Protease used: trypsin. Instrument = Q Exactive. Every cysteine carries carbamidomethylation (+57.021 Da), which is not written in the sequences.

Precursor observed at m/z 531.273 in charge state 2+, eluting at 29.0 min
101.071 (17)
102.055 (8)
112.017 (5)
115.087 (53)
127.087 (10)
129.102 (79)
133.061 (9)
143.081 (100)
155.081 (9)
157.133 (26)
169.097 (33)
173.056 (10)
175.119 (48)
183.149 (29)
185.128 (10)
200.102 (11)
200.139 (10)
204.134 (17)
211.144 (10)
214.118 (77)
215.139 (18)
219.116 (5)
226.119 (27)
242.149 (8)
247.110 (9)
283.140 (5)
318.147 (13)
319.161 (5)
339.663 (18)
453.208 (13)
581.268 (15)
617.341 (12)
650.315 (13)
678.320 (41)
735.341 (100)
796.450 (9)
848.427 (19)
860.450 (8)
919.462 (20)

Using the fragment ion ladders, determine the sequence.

Precursor m/z 531.273, charge 2+, neutral mass 1060.531 Da.

The y series goes from the C-terminus, and its starting value is water plus a proton (19.018):
y1 175.119: +156.101 = R
y3 453.208: +278.089 = a mass that would fit D + Y, or F + M, or M + M(+15.99)
y4 581.268: +128.060 = Q
y5 678.320: +97.052 = P
y6 735.341: +57.021 = G
y7 848.427: +113.086 = L/I
y8 919.462: +71.035 = A
From the last y ion up to MH+: 142.08 = maybe A + A

The b-ion series, read from the N-terminus, with a start of 1.007 (one proton):
b2 143.081: +142.074 = maybe A + A
b3 214.118: +71.037 = A

What the steps support is <142.074>ALGPQ<278.089>R; they leave the rest open. L = Leu or Ile.

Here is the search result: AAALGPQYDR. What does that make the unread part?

Gap 142.074 -> AA (142.074)
Gap 278.089 -> YD (278.090)
Whole peptide: calculated 1060.530 Da, measured 1060.531.

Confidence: 0.99
Annotation:
mz,ion
175.119,y1
453.208,y3
581.268,y4
678.320,y5
339.663,y5^2
735.341,y6
848.427,y7
919.462,y8
143.081,b2
214.118,b3
115.087,a2
127.087,internal GP-CO
155.081,internal GP
157.133,internal AL-CO
185.128,internal AL
226.119,internal PQ
242.149,internal ALG
283.140,internal GPQ
101.071,imm Q